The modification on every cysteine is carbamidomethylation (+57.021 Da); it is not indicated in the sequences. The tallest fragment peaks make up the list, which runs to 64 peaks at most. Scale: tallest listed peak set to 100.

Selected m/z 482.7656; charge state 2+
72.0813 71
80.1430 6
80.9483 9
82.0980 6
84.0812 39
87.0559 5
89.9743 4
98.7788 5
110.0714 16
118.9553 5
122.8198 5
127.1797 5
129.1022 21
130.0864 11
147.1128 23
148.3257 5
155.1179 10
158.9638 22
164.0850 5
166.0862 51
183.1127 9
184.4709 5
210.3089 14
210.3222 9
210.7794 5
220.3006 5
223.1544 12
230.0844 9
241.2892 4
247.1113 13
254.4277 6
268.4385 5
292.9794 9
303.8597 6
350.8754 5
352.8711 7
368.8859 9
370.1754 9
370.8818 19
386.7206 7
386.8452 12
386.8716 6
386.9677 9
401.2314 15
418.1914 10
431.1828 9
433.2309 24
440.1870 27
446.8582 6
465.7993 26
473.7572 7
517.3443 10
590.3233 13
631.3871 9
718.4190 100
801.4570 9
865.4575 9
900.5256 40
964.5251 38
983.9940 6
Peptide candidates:
  VM[+15.9949]SNTLRK - 0.99
Modifications: oxidation on M2
Chemical formula: C39H73N13O13S
Monoisotopic mass: 963.5172 Da
Error: -0.5 ppm
Bond coverage: 5 of 7
Source protein: Blue (type 1) copper domain-containing protein (NVIE_024190, A0A060HJE2)
Protein positions: 184-191
Species: Nitrososphaera viennensis
Order not fixed by the main ion series: T5-R7
Assigned peaks: imm(V) = 72.0813, imm(K-17) = 84.0812, imm(N) = 87.0559, y_1-18 = 129.1022, y_1-17 = 130.0864, y_1 = 147.1128, b_2-64 = 183.1127, b_2 = 247.1113, y_7-64^2+ = 401.2314, y_7^2+ = 433.2309, prec-18^2+ = 473.7572, y_4 = 517.3443, y_5 = 631.3871, y_6 = 718.4190, y_7-64 = 801.4570, y_7 = 865.4575, prec = 964.5251

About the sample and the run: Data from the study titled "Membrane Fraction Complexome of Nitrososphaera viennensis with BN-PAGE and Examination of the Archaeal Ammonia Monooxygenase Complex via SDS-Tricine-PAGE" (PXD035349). Organism: Nitrososphaera viennensis EN76. Experimental condition: strain: EN76; material: membrane fraction; medium: freshwater medium with ammonium chloride and pyruvate; setting: continuous bioreactor culture; extract: n-dodecyl-beta-D-maltoside solubilised membrane proteins, gel bands. Digestion: trypsin. The experiment used Q Exactive HF as its mass spectrometer. Fragment peaks have been charge-reduced to 1+ wherever their charge could be determined.